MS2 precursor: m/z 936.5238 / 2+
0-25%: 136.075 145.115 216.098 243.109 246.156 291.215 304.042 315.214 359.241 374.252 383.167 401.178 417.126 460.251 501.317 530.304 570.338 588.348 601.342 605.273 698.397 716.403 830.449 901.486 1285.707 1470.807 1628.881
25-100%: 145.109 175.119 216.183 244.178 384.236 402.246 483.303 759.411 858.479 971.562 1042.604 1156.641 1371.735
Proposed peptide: [+144.1021]-VASVSQNAIVSAAGNIAR - 99%
Chemical formula: C76[13C]3H138N25[15N]O26
Theoretical neutral mass: 1871.0347 Da
Precursor mass error: -0.9 ppm
Matched intensity: 86%
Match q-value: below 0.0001
Protein: Nuclear pore complex protein Nup155 (Nup155, Q99P88)
Residues the ladder does not order: S11-A12, G14-N15
Fragment assignments:
whole tag	145.109
y1	175.119
internal SQ	216.098
a1	216.183
internal QN	243.109
b1	244.178
y2	246.156
b2	315.214
y3	359.241
a3	374.252
b3-H2O	384.236
internal SQNA	401.178
b3	402.246
b4-H2O	483.303
b4	501.317
y5	530.304
b5-H2O	570.338
b5	588.348
y6	601.342
b6-H2O	698.397
b6	716.403
y8	759.411
b7	830.449
y9	858.479
b8	901.486
y10	971.562
y11	1042.604
y12	1156.641
y14	1371.735
y15	1470.807
y17	1628.881

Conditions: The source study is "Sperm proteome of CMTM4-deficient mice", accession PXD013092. Species sampled: Mus musculus. Experimental condition: material: sperm; itraq mix: Cmtm4 knockout and wild type. Protease: trypsin. The measurements were made on Q Exactive.